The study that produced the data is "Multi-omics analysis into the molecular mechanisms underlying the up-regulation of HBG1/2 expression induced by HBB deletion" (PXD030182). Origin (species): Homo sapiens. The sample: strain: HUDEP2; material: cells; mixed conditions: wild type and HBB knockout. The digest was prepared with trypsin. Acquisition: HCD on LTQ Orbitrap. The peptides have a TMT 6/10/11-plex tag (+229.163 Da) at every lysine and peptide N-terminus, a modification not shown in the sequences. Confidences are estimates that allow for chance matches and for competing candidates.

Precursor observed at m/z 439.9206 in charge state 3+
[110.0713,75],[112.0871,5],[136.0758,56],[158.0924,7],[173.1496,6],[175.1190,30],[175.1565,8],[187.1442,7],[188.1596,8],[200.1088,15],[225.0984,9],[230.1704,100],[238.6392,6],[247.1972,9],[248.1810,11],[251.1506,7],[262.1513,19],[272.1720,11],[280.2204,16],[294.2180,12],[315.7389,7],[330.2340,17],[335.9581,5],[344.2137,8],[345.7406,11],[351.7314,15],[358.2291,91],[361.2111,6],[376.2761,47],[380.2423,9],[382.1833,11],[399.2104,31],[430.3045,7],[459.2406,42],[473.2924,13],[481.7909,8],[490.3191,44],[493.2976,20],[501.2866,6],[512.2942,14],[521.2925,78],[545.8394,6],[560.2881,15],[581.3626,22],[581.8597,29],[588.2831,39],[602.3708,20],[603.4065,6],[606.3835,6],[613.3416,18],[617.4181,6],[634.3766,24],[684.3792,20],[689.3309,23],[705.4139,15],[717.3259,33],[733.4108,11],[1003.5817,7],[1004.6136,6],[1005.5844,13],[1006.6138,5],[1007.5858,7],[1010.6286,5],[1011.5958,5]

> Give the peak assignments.
y1 (175.1190) | y2 (262.1513) | y3 (399.2104) | y3^2+ (200.1088) | y4 (512.2942) | y5 (613.3416) | y6 (684.3792) | b1 (358.2291) | b2 (521.2925) | b3 (634.3766) | b4 (705.4139) | y1-NH3 (158.0924) | y3-NH3 (382.1833) | a1 (330.2340) | a2 (493.2976) | a3 (606.3835) | HS internal (225.0984) | IH internal (251.1506) | immonium H (110.0713) | immonium R-NH3 (112.0871) | immonium Y (136.0758) | cleaved tag (230.1704)

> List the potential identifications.
* QYIATIHSR (confident, 99%)

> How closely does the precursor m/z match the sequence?
theoretical_mz=439.9207; error=-0.3 ppm.

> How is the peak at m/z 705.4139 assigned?
That's b4 at m/z 705.4139, in other words the first 4 residues (QYIA), charge 1+.

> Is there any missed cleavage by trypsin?
Zero.